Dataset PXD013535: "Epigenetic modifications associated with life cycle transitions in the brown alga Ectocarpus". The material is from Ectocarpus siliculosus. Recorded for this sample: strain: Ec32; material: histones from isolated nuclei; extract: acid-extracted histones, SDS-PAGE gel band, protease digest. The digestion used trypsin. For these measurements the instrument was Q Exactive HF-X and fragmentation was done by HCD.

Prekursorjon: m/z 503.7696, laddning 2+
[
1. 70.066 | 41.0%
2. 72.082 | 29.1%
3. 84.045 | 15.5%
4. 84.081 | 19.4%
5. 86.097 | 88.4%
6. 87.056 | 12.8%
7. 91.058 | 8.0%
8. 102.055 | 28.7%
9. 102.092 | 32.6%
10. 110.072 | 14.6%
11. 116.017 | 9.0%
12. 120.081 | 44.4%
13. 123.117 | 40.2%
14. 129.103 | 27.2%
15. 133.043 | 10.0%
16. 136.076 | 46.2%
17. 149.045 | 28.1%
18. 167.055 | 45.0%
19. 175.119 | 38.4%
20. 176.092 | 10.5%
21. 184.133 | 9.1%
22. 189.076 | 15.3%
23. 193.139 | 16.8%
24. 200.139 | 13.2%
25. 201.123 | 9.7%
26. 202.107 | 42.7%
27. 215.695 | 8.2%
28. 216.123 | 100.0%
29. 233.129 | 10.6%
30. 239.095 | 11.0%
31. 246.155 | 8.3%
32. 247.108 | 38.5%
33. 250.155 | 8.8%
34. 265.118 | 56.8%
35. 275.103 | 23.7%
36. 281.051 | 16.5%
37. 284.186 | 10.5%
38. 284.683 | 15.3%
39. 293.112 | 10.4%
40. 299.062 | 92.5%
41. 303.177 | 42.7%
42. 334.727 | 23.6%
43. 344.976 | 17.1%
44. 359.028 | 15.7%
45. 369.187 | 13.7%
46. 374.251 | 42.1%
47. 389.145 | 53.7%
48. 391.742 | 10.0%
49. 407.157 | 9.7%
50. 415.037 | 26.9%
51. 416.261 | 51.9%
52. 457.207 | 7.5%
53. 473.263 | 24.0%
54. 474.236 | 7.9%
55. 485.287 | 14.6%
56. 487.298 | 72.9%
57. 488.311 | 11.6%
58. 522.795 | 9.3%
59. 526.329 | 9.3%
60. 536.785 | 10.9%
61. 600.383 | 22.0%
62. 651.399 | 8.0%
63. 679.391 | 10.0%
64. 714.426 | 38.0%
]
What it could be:
1. GDYALAIQR (prob. 0.95)
2. DQYLAQIR (prob. 0.05)
Modified residues: none | Chemical formula: C44H71N13O14 | Matched intensity: 27% | Bond coverage: 5 of 8 | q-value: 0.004 | From protein: Dynein-1, subspecies f (DHC1, D7FMK5) | Taxon: Ectocarpus siliculosus | Peptide ends: one end was not made by the enzyme | Residues whose order the peaks leave open: G1-A4
Fragment ions under the best match: 175.12 y1, 303.18 y2, 416.26 y3, 487.30 y4, 600.38 y5, 407.16 b4, 389.15 b4-H2O, 84.05 immonium Q-NH3, 86.10 immonium L/I, 136.08 immonium Y